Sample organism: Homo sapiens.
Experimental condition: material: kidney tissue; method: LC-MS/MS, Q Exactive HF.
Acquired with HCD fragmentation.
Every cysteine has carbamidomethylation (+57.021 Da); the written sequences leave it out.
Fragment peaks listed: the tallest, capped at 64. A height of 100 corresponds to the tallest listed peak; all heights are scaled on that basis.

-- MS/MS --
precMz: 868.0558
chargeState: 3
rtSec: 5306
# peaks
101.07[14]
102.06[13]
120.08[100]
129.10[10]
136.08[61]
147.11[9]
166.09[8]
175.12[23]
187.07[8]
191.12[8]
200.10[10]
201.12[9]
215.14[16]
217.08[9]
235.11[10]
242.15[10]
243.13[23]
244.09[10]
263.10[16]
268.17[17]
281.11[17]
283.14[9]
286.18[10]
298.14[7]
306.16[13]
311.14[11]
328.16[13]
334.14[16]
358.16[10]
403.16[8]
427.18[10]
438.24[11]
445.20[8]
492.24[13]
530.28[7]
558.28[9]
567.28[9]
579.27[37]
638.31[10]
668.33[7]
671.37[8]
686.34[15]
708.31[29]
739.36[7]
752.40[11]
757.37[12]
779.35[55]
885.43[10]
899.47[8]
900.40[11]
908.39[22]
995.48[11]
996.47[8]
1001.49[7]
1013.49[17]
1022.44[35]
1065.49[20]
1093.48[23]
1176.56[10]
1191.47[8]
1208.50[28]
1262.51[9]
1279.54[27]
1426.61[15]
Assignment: LEDSLQAQQYFADANEAESWMR
Certainty: secure, 99%
Not ruled out: none found
Molecular formula: C112H164N30O40S; Theoretical neutral mass: 2601.1442 Da; Mass error: +0.5 ppm; Intensity explained: 80%; Source protein: Spectrin alpha chain, non-erythrocytic 1 (SPTAN1, Q13813); Protein positions: 886-907; Neutral mass: 2601.146 Da
Assignments: y1 = 175.12, y2 = 306.16, y3 = 492.24, y4 = 579.27, y5 = 708.31, y6 = 779.35, y7 = 908.39, y8 = 1022.44, y9 = 1093.48, y10 = 1208.50, y11 = 1279.54, y12 = 1426.61, b2 = 243.13, b3 = 358.16, b4 = 445.20, b5 = 558.28, b6 = 686.34, b7 = 757.37, b8 = 885.43, b9 = 1013.49, b10 = 1176.56, y10-NH3 = 1191.47, y11-NH3 = 1262.51, b4-H2O = 427.18, b6-H2O = 668.33, b7-H2O = 739.36, b9-H2O = 995.48, b9-NH3 = 996.47, a2 = 215.14, a5 = 530.28, int AD = 187.07, int QA = 200.10, int SL = 201.12, int ES = 217.08, int LQ = 242.15, int NE = 244.09, int YF-CO = 283.14, int YF = 311.14, int QAQ = 328.16, int FAD = 334.14, int ESW = 403.16, imm(Q) = 101.07, imm(E) = 102.06, imm(F) = 120.08, imm(Y) = 136.08